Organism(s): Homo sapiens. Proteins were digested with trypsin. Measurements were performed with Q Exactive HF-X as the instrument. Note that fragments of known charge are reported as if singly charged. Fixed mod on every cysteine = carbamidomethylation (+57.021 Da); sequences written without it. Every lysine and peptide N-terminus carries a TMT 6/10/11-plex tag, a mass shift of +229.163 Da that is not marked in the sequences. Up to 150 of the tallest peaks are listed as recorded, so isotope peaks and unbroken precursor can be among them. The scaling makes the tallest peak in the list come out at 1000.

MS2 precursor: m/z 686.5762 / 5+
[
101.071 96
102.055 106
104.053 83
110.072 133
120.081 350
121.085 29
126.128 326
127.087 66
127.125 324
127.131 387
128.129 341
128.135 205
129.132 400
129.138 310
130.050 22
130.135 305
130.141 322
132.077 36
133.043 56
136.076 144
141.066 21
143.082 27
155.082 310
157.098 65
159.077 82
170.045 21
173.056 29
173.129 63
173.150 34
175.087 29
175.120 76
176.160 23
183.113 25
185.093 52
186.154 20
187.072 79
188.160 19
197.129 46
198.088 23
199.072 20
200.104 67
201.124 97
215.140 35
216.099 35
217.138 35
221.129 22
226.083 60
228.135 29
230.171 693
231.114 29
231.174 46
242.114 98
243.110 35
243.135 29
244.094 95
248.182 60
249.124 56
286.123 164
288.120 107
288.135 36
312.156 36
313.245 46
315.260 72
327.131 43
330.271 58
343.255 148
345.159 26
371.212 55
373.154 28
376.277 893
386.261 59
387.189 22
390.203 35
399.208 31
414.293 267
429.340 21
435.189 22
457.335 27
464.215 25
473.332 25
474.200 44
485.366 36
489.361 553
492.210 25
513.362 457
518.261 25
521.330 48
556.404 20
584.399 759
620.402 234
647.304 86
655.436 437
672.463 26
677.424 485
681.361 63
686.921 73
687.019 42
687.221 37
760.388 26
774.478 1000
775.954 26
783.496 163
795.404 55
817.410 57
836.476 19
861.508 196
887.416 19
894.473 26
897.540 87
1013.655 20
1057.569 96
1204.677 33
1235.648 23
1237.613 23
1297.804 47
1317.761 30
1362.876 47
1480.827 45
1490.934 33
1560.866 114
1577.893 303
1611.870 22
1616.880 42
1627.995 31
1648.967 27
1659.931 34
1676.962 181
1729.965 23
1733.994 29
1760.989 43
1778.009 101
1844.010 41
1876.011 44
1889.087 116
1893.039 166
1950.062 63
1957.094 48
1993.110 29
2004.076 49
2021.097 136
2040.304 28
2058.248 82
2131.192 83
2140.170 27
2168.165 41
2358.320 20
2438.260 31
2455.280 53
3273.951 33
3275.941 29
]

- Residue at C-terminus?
  Residue: lysine (K).

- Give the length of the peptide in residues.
  The peptide has 26 residues.

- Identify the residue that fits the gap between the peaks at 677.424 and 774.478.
  The distance between the peaks is 97.054, which fits the residue mass of proline (P), 97.053.

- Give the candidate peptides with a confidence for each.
  IAVAAQNCYKVTN[+0.9840]GAFTGEISPGMIK
Probability correct: 0.98

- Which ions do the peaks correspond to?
  376.277 -> y1 +K | 489.361 -> y2 +I | 620.402 -> y3 +M | 677.424 -> y4 +G | 774.478 -> y5 +P | 861.508 -> y6 +S | 343.255 -> b1 +I | 414.293 -> b2 +A | 513.362 -> b3 +V | 584.399 -> b4 +A | 655.436 -> b5 +A | 783.496 -> b6 +Q | 897.540 -> b7 +N | 1057.569 -> b8 +C | 1577.893 -> b10 +YK | 1676.962 -> b11 +V | 1778.009 -> b12 +T | 1893.039 -> b13 +N[+0.9840] | 1950.062 -> b14 +G | 2021.097 -> b15 +A | 2168.165 -> b16 +F | 2455.280 -> b19 +TGE | 1560.866 -> b10-NH3 | 1659.931 -> b11-NH3 | 1760.989 -> b12-NH3 | 1876.011 -> b13-NH3 | 2004.076 -> b15-NH3 | 2438.260 -> b19-NH3 | 315.260 -> a1 | 485.366 -> a3 | 556.404 -> a4 | 1648.967 -> a11 | 1993.110 -> a15 | 2140.170 -> a16 | 127.087 -> internal-PG-CO | 141.066 -> internal-TG-H2O | 143.082 -> internal-AA | 155.082 -> internal-PG | 157.098 -> internal-SP-CO | 159.077 -> internal-TG | 173.056 -> internal-N[+0.9840]G | 173.129 -> internal-VT-CO | 183.113 -> internal-VT-H2O | 185.093 -> internal-SP | 187.072 -> internal-GE | 200.104 -> internal-AQ | 201.124 -> internal-VT | 215.140 -> internal-EI-CO | 221.129 -> internal-FT-CO | 231.114 -> internal-FT-H2O | 242.114 -> internal-SPG | 243.110 -> internal-QN | 243.135 -> internal-EI | 244.094 -> internal-N[+0.9840]GA | 249.124 -> internal-FT | 286.123 -> internal-PGM | 288.120 -> internal-TGE | 373.154 -> internal-SPGM | 387.189 -> internal-GEIS | 399.208 -> internal-PGMI | 429.340 -> internal-KV-CO | 435.189 -> internal-FTGE | 457.335 -> internal-KV | 521.330 -> internal-YK | 681.361 -> internal-CYK | 795.404 -> internal-NCYK | 101.071 -> Imm-Q | 102.055 -> Imm-E | 104.053 -> Imm-M | 120.081 -> Imm-F | 133.043 -> Imm-C(cam) | 136.076 -> Imm-Y | 230.171 -> tag ion | 126.128 -> reporter | 127.125 -> reporter | 127.131 -> reporter | 128.129 -> reporter | 128.135 -> reporter | 129.132 -> reporter | 129.138 -> reporter | 130.135 -> reporter | 130.141 -> reporter | 121.085 -> Imm-F iso1 | 231.174 -> tag ion iso1